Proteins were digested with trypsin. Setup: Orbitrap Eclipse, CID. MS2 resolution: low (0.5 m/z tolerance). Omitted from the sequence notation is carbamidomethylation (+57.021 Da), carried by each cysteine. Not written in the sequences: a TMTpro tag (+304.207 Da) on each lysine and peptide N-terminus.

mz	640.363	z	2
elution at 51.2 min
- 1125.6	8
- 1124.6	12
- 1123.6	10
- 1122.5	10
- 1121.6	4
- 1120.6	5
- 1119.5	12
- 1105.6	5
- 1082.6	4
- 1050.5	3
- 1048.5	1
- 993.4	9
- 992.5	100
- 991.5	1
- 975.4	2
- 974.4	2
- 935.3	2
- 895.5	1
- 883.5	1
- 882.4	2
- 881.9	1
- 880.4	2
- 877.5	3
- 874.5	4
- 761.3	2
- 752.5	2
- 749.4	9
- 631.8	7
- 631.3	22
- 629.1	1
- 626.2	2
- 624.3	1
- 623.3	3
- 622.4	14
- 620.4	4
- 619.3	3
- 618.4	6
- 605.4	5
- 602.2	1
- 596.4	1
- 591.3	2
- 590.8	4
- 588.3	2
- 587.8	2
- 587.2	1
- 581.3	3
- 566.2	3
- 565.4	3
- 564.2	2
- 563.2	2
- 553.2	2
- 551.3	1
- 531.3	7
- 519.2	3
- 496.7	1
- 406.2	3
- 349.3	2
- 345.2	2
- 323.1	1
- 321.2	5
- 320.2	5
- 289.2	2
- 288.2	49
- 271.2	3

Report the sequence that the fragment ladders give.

The precursor ion at m/z 640.363 carries charge 2+, so its neutral mass is 1278.711 Da.

y-ion series, C-terminus onward, starting at 19.018 (water plus a proton):
y2 288.2: +269.2 = a gap that may be L/I + R (this step gives no order)
y4 531.3: +243.1 = a gap that may be D + Q, or E + N, or G + W, or R + S (this step gives no order)
y? 874.5: +343.2 = a gap, left open
What remains between the final y ion and the whole peptide (MH+)? 405.2 = T with the terminal +304.21

We read the b series from the N-terminus, starting from a proton (1.007):
b1 406.2: +405.2 = T with the terminal +304.21
b2 519.2: +113.0 = L/I
b3 620.4: +101.2 = T
b4 749.4: +129.0 = E
b5 877.5: +128.1 = Q
b6 992.5: +115.0 = D
b7 1105.6: +113.1 = L/I
From the last b ion up to MH+ less water: 156.1 = R

Match = TLTEQDLR, mass (calc.) = 1278.710 Da. The steps do not tell L from I, so the letters chosen there are not shown by the ladders.

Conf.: high
Assignments: {"271.2": "y2-NH3", "288.2": "y2", "406.2": "b1", "519.2": "b2", "531.3": "y4", "620.4": "b3", "631.3": "precursor-H2O++", "749.4": "b4", "874.5": "y7", "877.5": "b5", "992.5": "b6", "993.4": "b6 isotope", "1105.6": "b7"}